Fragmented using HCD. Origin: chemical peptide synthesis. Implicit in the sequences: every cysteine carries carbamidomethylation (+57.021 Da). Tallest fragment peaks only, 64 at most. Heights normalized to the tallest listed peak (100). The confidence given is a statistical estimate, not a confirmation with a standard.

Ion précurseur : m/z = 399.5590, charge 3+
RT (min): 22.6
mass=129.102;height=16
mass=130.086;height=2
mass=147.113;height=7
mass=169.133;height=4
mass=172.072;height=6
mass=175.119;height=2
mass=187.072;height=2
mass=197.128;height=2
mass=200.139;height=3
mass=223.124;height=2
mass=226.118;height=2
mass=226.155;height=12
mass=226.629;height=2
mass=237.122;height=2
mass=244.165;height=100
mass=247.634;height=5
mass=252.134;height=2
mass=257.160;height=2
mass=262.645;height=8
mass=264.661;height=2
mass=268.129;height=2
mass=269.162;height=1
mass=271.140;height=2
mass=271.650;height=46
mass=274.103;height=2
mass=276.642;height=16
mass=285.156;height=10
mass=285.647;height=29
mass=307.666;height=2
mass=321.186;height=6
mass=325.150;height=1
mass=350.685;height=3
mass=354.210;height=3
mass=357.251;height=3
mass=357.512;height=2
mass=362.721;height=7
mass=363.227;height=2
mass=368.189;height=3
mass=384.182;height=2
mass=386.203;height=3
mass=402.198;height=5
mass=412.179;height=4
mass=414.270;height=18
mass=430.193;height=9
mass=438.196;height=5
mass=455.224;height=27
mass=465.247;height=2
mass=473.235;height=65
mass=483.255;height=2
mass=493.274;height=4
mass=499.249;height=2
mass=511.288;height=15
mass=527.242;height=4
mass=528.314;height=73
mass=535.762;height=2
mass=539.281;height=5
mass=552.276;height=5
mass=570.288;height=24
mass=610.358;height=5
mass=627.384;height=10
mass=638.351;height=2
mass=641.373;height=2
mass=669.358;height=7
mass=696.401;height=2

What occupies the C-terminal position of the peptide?
Lysine [K].

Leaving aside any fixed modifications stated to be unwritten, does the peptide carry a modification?
None to report.

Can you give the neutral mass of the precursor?
Using (m/z − 1.00728) × 3, the mass is 1195.655 Da.

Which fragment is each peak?
147.113 (y1 +K), 244.165 (y2 +P), 357.251 (y3 +L), 414.270 (y4 +G), 528.314 (y5 +N), 264.661 (y5^2), 627.384 (y6 +V), 362.721 (y7^2 +P), 200.139 (b2 +AK), 386.203 (b4 +AD), 473.235 (b5 +S), 237.122 (b5^2), 570.288 (b6 +P), 285.647 (b6^2), 669.358 (b7 +V), 129.102 (y1-H2O), 130.086 (y1-NH3), 226.155 (y2-H2O), 511.288 (y5-NH3), 610.358 (y6-NH3), 354.210 (y7-NH3^2), 368.189 (b4-H2O), 455.224 (b5-H2O), 552.276 (b6-H2O), 276.642 (b6-H2O^2), 169.133 (internal PV-CO), 172.072 (internal NG), 187.072 (internal AD), 197.128 (internal PV), 271.140 (internal VNG), 274.103 (internal ADS), 285.156 (internal NGL), 402.198 (internal KADS)

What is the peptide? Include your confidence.
AKADSPVNGLPK (prob. 99%)

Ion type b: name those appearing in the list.
b2, b4, b5, b6 and b7.

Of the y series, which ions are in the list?
y1, y2, y3, y4, y5, y6 and y7.

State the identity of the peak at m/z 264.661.
m/z 264.661 is due to y5^2, that is, the last 5 residues (NGLPK), charge 2+.

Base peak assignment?
The m/z 244.165 peak is y2, meaning the last 2 residues (PK), charge 1+.